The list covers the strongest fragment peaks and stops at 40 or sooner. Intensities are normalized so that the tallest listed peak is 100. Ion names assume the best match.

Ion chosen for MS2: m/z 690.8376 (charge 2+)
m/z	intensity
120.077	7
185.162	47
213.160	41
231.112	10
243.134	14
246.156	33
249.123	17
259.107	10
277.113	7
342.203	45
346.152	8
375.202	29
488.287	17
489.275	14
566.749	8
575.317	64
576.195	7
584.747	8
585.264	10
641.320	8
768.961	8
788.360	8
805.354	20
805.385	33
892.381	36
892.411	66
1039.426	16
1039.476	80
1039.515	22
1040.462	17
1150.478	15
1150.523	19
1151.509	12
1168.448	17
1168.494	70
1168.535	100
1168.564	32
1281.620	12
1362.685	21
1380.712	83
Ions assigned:
mz,ion
246.156,y2
375.202,y3
488.287,y4
575.317,y5
805.354,y7
892.411,y8
1039.476,y9
1168.494,y10
1281.620,y11
213.160,b2
342.203,b3
489.275,b4
1150.523,y10-H2O
1151.509,y10-NH3
788.360,b7-H2O
185.162,a2
243.134,internal IE
Matches:
1) VIEFSDDSIEAR, 99%
Calculated mass: 1379.6569 Da
Precursor error: +2.7 ppm
Explained intensity: 54%
Bonds covered: 9 of 11
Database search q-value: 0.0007
Residues the ladder does not order: A11-R12

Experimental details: Protease: trypsin. Instrument for these spectra: TripleTOF 5600.